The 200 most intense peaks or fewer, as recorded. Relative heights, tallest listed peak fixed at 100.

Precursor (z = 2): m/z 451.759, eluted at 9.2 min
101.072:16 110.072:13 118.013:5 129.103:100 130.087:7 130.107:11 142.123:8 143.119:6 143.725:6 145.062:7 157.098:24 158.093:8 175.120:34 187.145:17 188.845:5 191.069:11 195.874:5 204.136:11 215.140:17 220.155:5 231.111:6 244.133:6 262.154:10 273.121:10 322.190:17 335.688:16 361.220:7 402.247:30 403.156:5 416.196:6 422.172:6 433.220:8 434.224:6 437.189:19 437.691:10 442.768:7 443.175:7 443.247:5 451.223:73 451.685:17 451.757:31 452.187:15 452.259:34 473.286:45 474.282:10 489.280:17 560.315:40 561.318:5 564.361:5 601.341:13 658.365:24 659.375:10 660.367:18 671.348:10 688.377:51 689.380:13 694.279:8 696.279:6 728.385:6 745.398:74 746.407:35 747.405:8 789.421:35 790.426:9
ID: LTQAQVSR
Estimated confidence: 0.99
Elemental formula: C37H67N13O13
Calculated mass: 901.4981 Da
Intensity explained: 34%
Bonds covered: 7 of 7
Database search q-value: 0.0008
Stretches of unproven order: none
Labelled peaks: 688.377 is y6, 560.315 is y5, 789.421 is y7, 175.120 is y1, 452.259 is parent 2+ isotope, 451.757 is parent 2+, 489.280 is y4, 215.140 is b2, 187.145 is a2, 335.688 is y6-H2O 2+, 101.072 is Q immonium, 689.380 is y6 isotope, 671.348 is y6-NH3, 262.154 is y2, 790.426 is y7 isotope, 158.093 is y1-NH3, 361.220 is y3, 561.318 is y5 isotope, 443.247 is parent-NH3 2+

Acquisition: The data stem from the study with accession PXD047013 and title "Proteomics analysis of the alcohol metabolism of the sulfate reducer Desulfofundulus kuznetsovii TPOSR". The sample comes from Desulfofundulus sp. TPOSR. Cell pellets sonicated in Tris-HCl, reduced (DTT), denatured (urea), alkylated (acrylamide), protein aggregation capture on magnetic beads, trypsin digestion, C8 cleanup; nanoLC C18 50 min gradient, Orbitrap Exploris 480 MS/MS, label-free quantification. Experimental condition: strain: TPOSR (DSM 110707); genome: GCF_011393055.1; material: cells; treatment: lactate (20 mM) as electron donor; time: mid-exponential phase. Cleavage enzyme: trypsin. The instrument was Orbitrap Exploris 480, and the fragmentation method was HCD.